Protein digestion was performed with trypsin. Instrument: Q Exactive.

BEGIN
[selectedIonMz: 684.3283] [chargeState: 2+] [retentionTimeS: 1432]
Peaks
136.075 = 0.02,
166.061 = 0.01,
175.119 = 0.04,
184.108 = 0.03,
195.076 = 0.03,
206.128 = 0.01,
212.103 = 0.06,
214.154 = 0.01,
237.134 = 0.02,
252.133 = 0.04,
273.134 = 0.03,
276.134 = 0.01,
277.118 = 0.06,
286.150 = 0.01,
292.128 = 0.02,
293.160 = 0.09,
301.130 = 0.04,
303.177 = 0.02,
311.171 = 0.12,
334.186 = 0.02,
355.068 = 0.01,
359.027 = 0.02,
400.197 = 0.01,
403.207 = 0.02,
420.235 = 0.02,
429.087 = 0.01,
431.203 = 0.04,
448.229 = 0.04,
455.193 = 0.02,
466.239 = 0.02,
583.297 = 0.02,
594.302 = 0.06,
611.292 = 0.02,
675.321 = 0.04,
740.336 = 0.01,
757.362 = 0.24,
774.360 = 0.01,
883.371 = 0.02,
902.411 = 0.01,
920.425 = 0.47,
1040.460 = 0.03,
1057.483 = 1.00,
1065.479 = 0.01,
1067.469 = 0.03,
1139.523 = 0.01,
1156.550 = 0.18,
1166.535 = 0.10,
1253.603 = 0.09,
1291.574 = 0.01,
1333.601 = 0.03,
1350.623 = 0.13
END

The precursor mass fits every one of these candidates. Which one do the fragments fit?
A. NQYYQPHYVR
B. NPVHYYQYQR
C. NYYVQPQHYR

NPVHYYQYQR, labeled B.

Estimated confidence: 0.99
Explained peaks: y7 = 1057.48; y6 = 920.43; y5 = 757.36; y8 = 1156.55; b3 = 311.17; b3-H2O = 293.16; y9 = 1253.60; y4 = 594.30; b2 = 212.10; b4 = 448.23; precursor-H2O^2+ = 675.32; y1 = 175.12; internal-HY = 301.13; b4-NH3 = 431.20; internal-HY-CO = 273.13; b2-NH3 = 195.08; y7-NH3 = 1040.46; a2 = 184.11; b5 = 611.29; internal-VH = 237.13; a4 = 420.24; internal-YYQ = 455.19; internal-YQ = 292.13; internal-PVH = 334.19; a5 = 583.30; y2 = 303.18; imm Y = 136.08; y3 = 466.24; b8 = 1065.48; y2-NH3 = 286.15; b7 = 902.41; b6 = 774.36; y8-NH3 = 1139.52; y5-NH3 = 740.34; internal-VHY = 400.20